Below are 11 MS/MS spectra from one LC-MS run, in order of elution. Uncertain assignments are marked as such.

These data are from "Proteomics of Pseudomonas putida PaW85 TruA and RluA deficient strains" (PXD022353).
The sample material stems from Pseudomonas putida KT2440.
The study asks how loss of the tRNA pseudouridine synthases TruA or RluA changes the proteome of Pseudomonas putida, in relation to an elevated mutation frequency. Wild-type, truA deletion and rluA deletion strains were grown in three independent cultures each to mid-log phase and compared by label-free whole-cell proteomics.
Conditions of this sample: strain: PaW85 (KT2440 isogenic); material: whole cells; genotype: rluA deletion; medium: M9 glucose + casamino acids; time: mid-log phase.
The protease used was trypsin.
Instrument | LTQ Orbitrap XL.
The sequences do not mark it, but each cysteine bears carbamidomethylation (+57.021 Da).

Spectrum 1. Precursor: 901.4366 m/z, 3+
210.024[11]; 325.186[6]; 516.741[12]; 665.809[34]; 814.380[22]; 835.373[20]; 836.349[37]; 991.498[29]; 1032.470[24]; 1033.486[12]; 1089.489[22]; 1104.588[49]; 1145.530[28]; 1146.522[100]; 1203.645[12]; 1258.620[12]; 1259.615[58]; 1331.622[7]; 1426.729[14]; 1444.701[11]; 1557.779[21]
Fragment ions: none
Candidate: no reliable match

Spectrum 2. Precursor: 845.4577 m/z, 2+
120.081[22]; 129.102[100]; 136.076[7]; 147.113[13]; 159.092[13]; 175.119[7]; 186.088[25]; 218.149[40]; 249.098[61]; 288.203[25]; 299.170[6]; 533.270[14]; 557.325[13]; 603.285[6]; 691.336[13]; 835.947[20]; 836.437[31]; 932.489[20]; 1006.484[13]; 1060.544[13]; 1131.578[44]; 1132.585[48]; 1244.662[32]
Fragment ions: 129.10 is y1-H2O+, 147.11 is y1+, 159.09 is imm(W), 218.15 is y2+, 533.27 is y4+, 557.33 is b5+, 691.34 is y6+, 835.95 is p-NH3++, 932.49 is y8+, 1060.54 is y9+, 1131.58 is y10+, 1132.59 is y10+ 13C, 1244.66 is y11+
Candidate: KTDVLAQLQSAWEAK at M+2
Confidence: 0.99
Other candidates: none found
Explained intensity: 65% | Order not fixed by the main ion series: K1-V4, L8-Q9, S10-A11, W12-E13

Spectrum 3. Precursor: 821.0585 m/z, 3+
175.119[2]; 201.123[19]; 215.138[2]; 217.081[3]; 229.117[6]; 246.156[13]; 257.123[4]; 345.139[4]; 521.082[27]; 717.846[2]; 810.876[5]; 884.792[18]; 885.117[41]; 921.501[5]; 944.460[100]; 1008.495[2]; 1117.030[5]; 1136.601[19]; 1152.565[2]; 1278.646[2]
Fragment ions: 175.12 is y1+, 201.12 is a2+, 217.08 is int(SE), 229.12 is b2+, 246.16 is y2+, 345.14 is int(SEQ), 717.85 is y12++, 810.88 is y14++, 944.46 is y17++, 1008.50 is y18++
Candidate: DLSEQPAVADEFAEAVREEQAR at M+1
Confidence: 0.90
Other candidates: none found
Explained intensity: 56% | Order not fixed by the main ion series: D1-L2, S3-E4, P6-V8, A9-D10, E11-Q20

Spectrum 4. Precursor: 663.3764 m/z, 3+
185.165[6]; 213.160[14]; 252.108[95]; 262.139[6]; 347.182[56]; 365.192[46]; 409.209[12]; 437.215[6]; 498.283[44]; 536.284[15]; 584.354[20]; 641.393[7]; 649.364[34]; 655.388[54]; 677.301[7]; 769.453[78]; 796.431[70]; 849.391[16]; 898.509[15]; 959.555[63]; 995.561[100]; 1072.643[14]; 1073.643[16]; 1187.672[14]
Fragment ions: 185.17 is int(LV-CO), 213.16 is int(LV), 437.22 is b4+, 498.28 is y10++, 536.28 is b5+, 584.35 is y5+, 649.36 is b6+, 655.39 is y6+, 796.43 is b7+, 898.51 is y9+, 995.56 is y10+
Candidate: ADHLVLFPVPGSVAAQLPR at M+1
Confidence: 0.90
Other candidates: none found
Explained intensity: 47% | Order not fixed by the main ion series: A1-L4, P8-V9, G11-V13, A15-R19

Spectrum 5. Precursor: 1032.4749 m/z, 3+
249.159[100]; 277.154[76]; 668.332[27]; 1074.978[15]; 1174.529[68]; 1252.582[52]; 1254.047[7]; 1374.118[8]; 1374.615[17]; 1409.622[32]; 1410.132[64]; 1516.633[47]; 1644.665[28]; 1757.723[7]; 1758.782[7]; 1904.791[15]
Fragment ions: 249.16 is a2+, 277.15 is b2+, 668.33 is y5+, 1074.98 is y17++, 1174.53 is y19++, 1252.58 is y21++, 1374.12 is y23++, 1374.62 is y23++ 13C, 1409.62 is y24++, 1410.13 is y24++ 13C, 1516.63 is y12+, 1644.67 is y13+
Candidate: IYANEGVAQMLFLQSDEECEVSYKDR at M+1
Confidence: 0.75
Other candidates: IYAN[Deamidated]EGVAQMLFLQSDEECEVSYKDR (0.15)
The 1 Da shift has two readings: isotope or deamidation.

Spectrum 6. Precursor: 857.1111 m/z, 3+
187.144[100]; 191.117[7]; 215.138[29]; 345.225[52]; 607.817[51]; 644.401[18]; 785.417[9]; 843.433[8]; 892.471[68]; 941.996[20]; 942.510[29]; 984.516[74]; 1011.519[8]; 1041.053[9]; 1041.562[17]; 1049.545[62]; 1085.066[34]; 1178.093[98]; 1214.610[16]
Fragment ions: 187.14 is a2+, 215.14 is b2+, 345.23 is y3+, 785.42 is y15++, 892.47 is y17++, 942.00 is y18++, 1011.52 is y10-H2O+, 1049.55 is y20++, 1085.07 is y21++, 1178.09 is y23++
Candidate: TLGEASQVVDLLAENGLARGDN[Deamidated]GLR
Confidence: 0.75
Other candidates: TLGEASQVVDLLAEN[Deamidated]GLARGDNGLR (0.15)
These differ only in where the modification sits.

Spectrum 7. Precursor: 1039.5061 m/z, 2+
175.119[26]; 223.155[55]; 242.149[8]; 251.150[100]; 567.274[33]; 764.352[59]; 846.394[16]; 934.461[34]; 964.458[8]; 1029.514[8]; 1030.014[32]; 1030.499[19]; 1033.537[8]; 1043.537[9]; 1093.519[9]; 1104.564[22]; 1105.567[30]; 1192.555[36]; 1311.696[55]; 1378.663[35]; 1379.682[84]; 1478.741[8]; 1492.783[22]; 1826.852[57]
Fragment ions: 175.12 is y1+, 223.16 is a2+, 251.15 is b2+, 764.35 is y6+, 964.46 is y8+, 1030.01 is p-H2O++, 1030.50 is p-NH3++, 1093.52 is y9+, 1378.66 is y11+, 1826.85 is y15+
Candidate: HLSFDVWVESIPFDETR at M+1
Confidence: 0.90
Other candidates: none found
Explained intensity: 52% | Order not fixed by the main ion series: H1-L2, S3-V6, W7-V8, S10-I11, P12-T16

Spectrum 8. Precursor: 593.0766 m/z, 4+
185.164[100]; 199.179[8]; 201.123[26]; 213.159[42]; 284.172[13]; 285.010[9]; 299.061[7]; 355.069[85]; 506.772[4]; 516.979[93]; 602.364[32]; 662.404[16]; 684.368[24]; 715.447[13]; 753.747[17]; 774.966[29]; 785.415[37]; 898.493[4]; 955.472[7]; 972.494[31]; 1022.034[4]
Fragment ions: 185.16 is a2+, 213.16 is b2+, 284.17 is y2+, 684.37 is y6+, 785.42 is y7+, 898.49 is y8+, 972.49 is y17++, 1022.03 is y18++
Candidate: VLLVDDDVRNIFALTSALEHK at M+1
Confidence: 0.90
Other candidates: none found
Explained intensity: 42% | Order not fixed by the main ion series: V1-L2, D5-A13, S16-E19, H20-K21

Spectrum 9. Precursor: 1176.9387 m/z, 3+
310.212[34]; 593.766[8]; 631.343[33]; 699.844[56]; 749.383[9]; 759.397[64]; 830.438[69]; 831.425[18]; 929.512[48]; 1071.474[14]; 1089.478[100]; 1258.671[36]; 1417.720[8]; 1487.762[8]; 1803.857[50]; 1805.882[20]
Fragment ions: 310.21 is int(VPL), 631.34 is y5+, 759.40 is y7+, 830.44 is y8+, 929.51 is y9+, 1071.47 is b12-H2O+, 1089.48 is b12+, 1258.67 is y12+, 1487.76 is y15+, 1803.86 is y19+
Candidate: FSADPADASAGVPLVVLIN[Deamidated]GGSASASEIVAGALQDQK at M+2
Confidence: 0.60
Other candidates: none found

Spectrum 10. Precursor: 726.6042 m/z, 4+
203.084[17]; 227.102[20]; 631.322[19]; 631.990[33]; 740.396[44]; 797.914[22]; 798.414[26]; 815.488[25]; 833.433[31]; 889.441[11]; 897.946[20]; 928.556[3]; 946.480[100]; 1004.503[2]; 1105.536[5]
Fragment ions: 203.08 is b2+, 227.10 is int(PE), 631.32 is y16+++, 740.40 is y12++, 797.91 is y13++, 798.41 is y13++ 13C, 833.43 is y14++, 889.44 is y15-NH3++, 897.95 is y15++, 946.48 is y16++
Candidate: AMVATAFAMDPEADGFEALRLEFLER at M+3
Confidence: 0.60
Other candidates: none found

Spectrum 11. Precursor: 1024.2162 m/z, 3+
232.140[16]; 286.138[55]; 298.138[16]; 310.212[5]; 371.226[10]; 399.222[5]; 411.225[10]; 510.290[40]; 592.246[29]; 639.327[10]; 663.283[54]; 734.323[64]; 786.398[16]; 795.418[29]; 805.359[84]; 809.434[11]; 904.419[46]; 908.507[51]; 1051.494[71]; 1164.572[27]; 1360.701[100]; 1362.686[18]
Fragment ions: 232.14 is y2+, 298.14 is int(PEA), 310.21 is int(LVP), 411.23 is int(IPEA), 510.29 is b5+, 592.25 is y5+, 639.33 is b6+, 663.28 is y6+, 734.32 is y7+, 805.36 is y8+, 904.42 is y9+, 1051.49 is y10+, 1164.57 is y11+, 1360.70 is y13+
Candidate: GIEIPEALVPLAIDEFPVLFVAAACAEGR at M+3
Confidence: 0.90
Other candidates: none found
Explained intensity: 75% | Order not fixed by the main ion series: G1-P5, A7-F16, P17-V18, C25-E27, G28-R29